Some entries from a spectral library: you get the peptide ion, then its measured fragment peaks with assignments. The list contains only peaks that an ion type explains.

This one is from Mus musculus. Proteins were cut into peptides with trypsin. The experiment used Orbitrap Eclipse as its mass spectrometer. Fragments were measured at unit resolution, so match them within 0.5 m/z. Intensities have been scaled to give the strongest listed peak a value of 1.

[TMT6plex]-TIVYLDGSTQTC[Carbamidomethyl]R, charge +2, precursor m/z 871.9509
303.36/0.24(a1)  318.20/0.16(y2-NH3)
331.20/0.80(b1)  416.38/0.24(a2)
419.10/0.21(y3-NH3)  426.33/0.11(b2-H2O)
444.26/0.56(b2)  445.07/0.12(b2 13C)
515.28/0.09(a3)  543.38/0.71(b3)
544.42/0.14(b3 13C)  564.33/0.12(y4)
706.32/0.30(b4)  707.02/0.14(y12++)
791.32/0.08(y7-H2O)  809.36/1.00(y7)
810.33/0.14(y7 13C)  819.42/0.09(b5)
862.96/0.25(p-H2O++)  924.38/0.19(y8)
934.62/0.27(b6)  991.58/0.09(b7)
1037.51/0.21(y9)  1078.52/0.09(b8)
1161.60/0.06(b9-H2O)  1200.58/0.27(y10)
1299.65/0.23(y11)  1300.61/0.03(y11 13C)
Confidence: firm, 99%

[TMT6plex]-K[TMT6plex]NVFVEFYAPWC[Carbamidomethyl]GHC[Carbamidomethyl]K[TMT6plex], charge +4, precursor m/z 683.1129
294.22/0.03(b1++)  337.29/0.26(y3++)
351.50/0.14(b2++)  365.79/0.06(y4++)
376.26/0.21(y1)  377.29/0.04(y1 13C)
400.91/0.19(b3++)  445.64/0.13(y5++)
474.48/0.40(b4++)  524.09/0.36(b5++)
536.31/0.45(y2)  537.36/0.11(y2 13C)
587.39/0.29(b1)  588.30/0.73(b6++)
622.96/0.08(y8++)  662.28/1.00(b7++)
673.29/0.10(y3)  674.28/0.05(y3 13C)
730.37/0.30(y4)  731.51/0.10(y4 13C)
743.77/0.61(b8++)  779.17/0.53(b9++)
800.51/0.03(b3)  890.45/0.23(y5)
891.45/0.07(y5 13C)  911.47/0.03(b11-H2O++)
919.60/0.03(a4)  947.63/0.07(b4)
1029.21/0.03(b13++)  1046.61/0.03(b5)
1076.53/0.08(y6)  1077.43/0.05(y6 13C)
1173.59/0.11(y7)  1174.57/0.08(y7 13C)
1175.60/0.09(b6)  1176.62/0.05(b6 13C)
1244.54/0.02(y8)  1322.80/0.03(b7)
1323.85/0.02(b7 13C)
Confidence: firm, 99%

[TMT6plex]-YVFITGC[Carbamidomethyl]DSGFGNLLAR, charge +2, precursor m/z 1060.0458
229.14/0.10(y2-NH3)  246.20/0.08(y2)
342.30/0.04(y3-NH3)  359.15/0.07(y3)
365.30/0.61(a1)  393.24/1.00(b1)
394.22/0.35(b1 13C)  455.35/0.05(y4-NH3)
464.24/0.20(a2)  472.28/0.07(y4)
492.35/0.74(b2)  493.38/0.20(b2 13C)
611.45/0.18(a3)  639.27/0.53(b3)
643.34/0.09(y6)  724.42/0.06(a4)
752.39/0.23(b4)  753.44/0.14(b4 13C)
847.49/0.07(y8)  853.52/0.13(b5)
854.38/0.08(b5 13C)  910.43/0.06(b6)
934.56/0.49(y9)  1032.52/0.03(y10-NH3)
1185.62/0.04(b8)  1266.60/0.04(y12)
1272.58/0.02(b9)  1329.60/0.05(b10)
1330.53/0.05(b10 13C)  1367.59/0.17(y13)
Confidence: firm, 99%

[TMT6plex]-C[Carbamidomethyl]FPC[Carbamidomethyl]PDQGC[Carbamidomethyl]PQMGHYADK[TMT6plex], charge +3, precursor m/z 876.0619
362.18/0.49(a1)  376.32/0.97(y1)
377.33/0.14(y1 13C)  390.33/0.93(b1)
391.27/0.11(b1 13C)  431.84/0.19(y5++)
460.24/0.06(y6++)  491.30/0.33(y2)
537.32/1.00(b2)  538.35/0.29(b2 13C)
562.38/0.60(y3)  563.49/0.15(y3 13C)
634.33/0.08(b3)  638.15/0.16(y9++)
707.49/0.05(y4-H2O)  725.48/0.72(y4)
726.57/0.19(y4 13C)  766.40/0.44(a4)
794.35/0.83(b4)  795.36/0.40(b4 13C)
862.54/0.14(y5)  863.51/0.07(y5 13C)
919.49/0.34(y6)  920.43/0.15(y6 13C)
1006.39/0.40(b6)  1007.43/0.21(b6 13C)
1050.54/0.10(y7)  1134.46/0.09(b7)
1135.50/0.04(b7 13C)  1191.61/0.12(b8)
1192.54/0.10(b8 13C)  1275.59/0.10(y9)
1276.55/0.03(y9 13C)  1351.52/0.13(b9)
1352.51/0.07(b9 13C)
Confidence: firm, 99%

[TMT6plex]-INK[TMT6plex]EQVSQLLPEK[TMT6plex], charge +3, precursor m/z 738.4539
301.71/0.11(y3++)  315.28/0.08(a1)
343.31/0.09(b1)  376.30/0.26(y1)
377.30/0.04(y1 13C)  457.39/0.03(b2)
472.50/0.15(b4++)  505.38/0.10(y2)
522.47/0.12(y7++)  536.40/0.32(b5++)
571.78/0.07(y8++)  586.15/0.25(b6++)
602.41/1.00(y3)  603.47/0.20(y3 13C)
620.43/0.08(b7-H2O++)  629.48/0.27(b7++)
684.66/0.23(b8-H2O++)  693.62/0.80(b8++)
715.49/0.24(y4)  732.82/0.16(p-H2O+++)
749.95/0.40(b9++)  806.44/0.20(b10++)
828.52/0.07(y5)  829.65/0.04(y5 13C)
879.10/0.03(y11++)  919.68/0.03(b12++)
936.23/0.05(y12++)  943.66/0.03(b4)
956.51/0.04(y6)  1043.63/0.10(y7)
1044.63/0.04(y7 13C)  1071.57/0.03(b5)
1072.62/0.02(b5 13C)  1142.68/0.03(y8)
1143.60/0.02(y8 13C)  1170.68/0.02(b6)
1385.81/0.03(b8)  1386.83/0.02(b8 13C)
Confidence: firm, 99%

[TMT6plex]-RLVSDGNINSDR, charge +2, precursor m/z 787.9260
290.04/0.03(y2)  377.30/0.06(y3)
386.25/0.19(b1)  486.30/0.18(b7++)
489.21/0.08(y9++)  499.30/0.07(b2)
581.39/0.14(b3-NH3)  599.70/0.16(b9++)
775.38/1.00(y7)  778.81/0.38(p-H2O++)
783.46/0.29(b5-NH3)  800.47/0.72(b5)
954.55/0.14(b7-NH3)  971.55/0.13(b7)
977.40/0.08(y9)  1076.56/0.10(y10)
1171.66/0.04(y11-H2O)  1181.74/0.05(b9-NH3)
1189.58/0.28(y11)  1190.56/0.05(y11 13C)
1198.58/0.08(b9)  1199.61/0.05(b9 13C)
1257.67/0.04(a10)  1382.65/0.04(b11-H2O)
Confidence: firm, 99%